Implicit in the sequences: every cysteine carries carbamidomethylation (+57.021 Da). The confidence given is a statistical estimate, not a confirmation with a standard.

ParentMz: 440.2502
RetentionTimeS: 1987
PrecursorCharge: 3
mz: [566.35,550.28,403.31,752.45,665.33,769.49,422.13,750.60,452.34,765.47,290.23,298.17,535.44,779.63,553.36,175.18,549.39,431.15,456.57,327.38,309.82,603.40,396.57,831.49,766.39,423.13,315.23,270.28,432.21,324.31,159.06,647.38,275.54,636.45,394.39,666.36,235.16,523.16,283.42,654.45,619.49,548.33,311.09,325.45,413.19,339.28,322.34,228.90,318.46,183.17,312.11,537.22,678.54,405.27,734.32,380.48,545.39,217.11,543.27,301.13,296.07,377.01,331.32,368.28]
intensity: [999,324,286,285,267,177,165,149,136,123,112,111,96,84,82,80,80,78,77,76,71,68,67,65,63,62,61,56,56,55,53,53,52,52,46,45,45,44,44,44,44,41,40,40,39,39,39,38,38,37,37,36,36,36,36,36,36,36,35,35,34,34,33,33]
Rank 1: KPLLTTDFLDR
Assignment confidence: high
Formula: C60H99N15O18; Theoretical neutral mass: 1317.7293 Da; Precursor mass error: -0.4 ppm; Matched intensity: 35%; Bonds covered: 8 of 10; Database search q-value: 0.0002; Precursor neutral mass: 1317.729 Da; Order not shown by the fragments: K1-L3
Interpreted peaks: 175.18 y1; 290.23 y2; 339.28 b3; 403.31 y3; 452.34 b4; 535.44 b5-18; 550.28 y4; 553.36 b5; 636.45 b6-18; 654.45 b6; 665.33 y5; 666.36 y5+i; 752.45 b7-17; 769.49 b7

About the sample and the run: The peptides come from proteins digested with trypsin. Tandem mass spectra were obtained on Orbitrap Fusion Lumos. MS2 resolution: low (0.5 m/z tolerance).